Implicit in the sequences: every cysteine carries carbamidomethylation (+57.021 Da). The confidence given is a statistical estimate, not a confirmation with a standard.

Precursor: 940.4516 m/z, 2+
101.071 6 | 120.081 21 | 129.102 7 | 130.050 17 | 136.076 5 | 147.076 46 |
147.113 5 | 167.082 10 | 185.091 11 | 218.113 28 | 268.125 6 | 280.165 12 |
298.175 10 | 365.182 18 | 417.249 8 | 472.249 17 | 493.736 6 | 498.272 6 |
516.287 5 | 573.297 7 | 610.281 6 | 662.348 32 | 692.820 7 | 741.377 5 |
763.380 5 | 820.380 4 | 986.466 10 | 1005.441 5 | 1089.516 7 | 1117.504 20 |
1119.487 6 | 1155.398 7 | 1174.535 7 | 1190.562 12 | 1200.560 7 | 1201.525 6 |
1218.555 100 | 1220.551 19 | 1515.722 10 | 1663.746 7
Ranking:
1) RLSDTPANMMTPSIFAQ: very strong
Mods: none | Theoretical neutral mass: 1878.8968 Da | Precursor error: -4.3 ppm | Intensity explained: 78% | Bonds covered: 9 of 16 | Protein: Cytosol aminopeptidase (loopin-1, Q7K2S9) | Observed mass: 1878.889 Da | Specificity: one end was not made by the enzyme
Marked peaks: 101.071 Q immonium; 120.081 F immonium; 130.050 y1-NH3; 147.076 y1; 167.082 internal-PS-H2O; 185.091 internal-PS; 218.113 y2; 280.165 internal-PSI-H2O; 298.175 internal-PSI; 365.182 y3; 472.249 b4; 493.736 b9++; 573.297 b5; 662.348 y6; 692.820 b13-H2O++; 741.377 b7; 986.466 b9; 1089.516 a10; 1117.504 b10; 1190.562 a11; 1201.525 b11-NH3; 1218.555 b11; 1515.722 b14

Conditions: Species sampled: Drosophila melanogaster. Sample conditions: strain: w1118; material: sperm from seminal vesicles; time: 7 days old; medium: cornmeal medium. Protease: trypsin. The instrument used was Q Exactive.